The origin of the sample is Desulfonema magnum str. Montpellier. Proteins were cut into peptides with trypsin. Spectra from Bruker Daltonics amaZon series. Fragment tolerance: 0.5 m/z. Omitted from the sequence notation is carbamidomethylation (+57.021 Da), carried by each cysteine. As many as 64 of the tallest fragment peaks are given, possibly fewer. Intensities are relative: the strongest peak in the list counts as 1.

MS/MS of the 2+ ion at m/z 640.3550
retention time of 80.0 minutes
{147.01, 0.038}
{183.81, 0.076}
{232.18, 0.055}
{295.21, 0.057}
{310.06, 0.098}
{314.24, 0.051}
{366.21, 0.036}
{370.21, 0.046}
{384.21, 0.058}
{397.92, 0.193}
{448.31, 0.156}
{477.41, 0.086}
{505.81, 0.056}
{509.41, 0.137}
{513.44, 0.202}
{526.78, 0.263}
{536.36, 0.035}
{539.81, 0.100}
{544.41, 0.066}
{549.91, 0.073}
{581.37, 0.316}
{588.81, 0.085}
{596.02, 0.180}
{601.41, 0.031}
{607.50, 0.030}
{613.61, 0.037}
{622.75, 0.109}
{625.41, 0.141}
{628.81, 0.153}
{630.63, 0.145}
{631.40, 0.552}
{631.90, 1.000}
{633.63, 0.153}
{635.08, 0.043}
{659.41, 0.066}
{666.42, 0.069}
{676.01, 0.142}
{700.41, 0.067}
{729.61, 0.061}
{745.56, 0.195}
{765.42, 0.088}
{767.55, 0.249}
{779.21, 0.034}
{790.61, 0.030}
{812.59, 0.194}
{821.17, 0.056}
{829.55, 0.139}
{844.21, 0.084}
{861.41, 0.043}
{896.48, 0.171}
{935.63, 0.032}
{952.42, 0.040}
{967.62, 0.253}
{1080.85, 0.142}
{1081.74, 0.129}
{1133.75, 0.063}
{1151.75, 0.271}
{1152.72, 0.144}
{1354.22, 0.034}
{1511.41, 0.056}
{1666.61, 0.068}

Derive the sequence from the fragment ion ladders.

The 2+ precursor at m/z 640.3550 corresponds to a neutral mass of 1278.695 Da.

y series, read from the C-terminus, beginning at water plus a proton (19.018):
y ion 581.37: +562.35 = a gap, left open
y ion 767.55: +186.18 = W
y ion 896.48: +128.93 = E
y ion 967.62: +71.14 = A
y ion 1080.85: +113.23 = L/I
y ion 1151.75: +70.90 = A
From the last y ion to the intact peptide (MH+): 127.95 = K/Q

Beginning at a proton (1.007), read the b ions from the N-terminus:
b ion 513.44: +512.43 = a gap, left open
b ion 812.59: +299.15 = a mass that would fit L/I + W
MH+ less water exceeds the last b ion by 449.10, corresponding to a gap, left open

The complement of y 581.37 lies 113.25 from b 812.59: L/I

Result: (K/Q)ALAEWL[449.10], incomplete where a mass is shown. Read L as L or I.

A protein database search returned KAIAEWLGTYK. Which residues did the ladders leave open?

GTYK accounts for the 449.10 gap (calc. 449.227).
Peptide mass: 1278.697 Da (calculated).

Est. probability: 99%
Fragment annotation: 581.37 (y5+), 767.55 (y6+), 896.48 (y7+), 967.62 (y8+), 1080.85 (y9+), 1151.75 (y10+), 513.44 (b5+), 812.59 (b7+), 295.21 (b3-H2O+), 631.40 (precursor-H2O++), 1152.72 (y10+ iso1)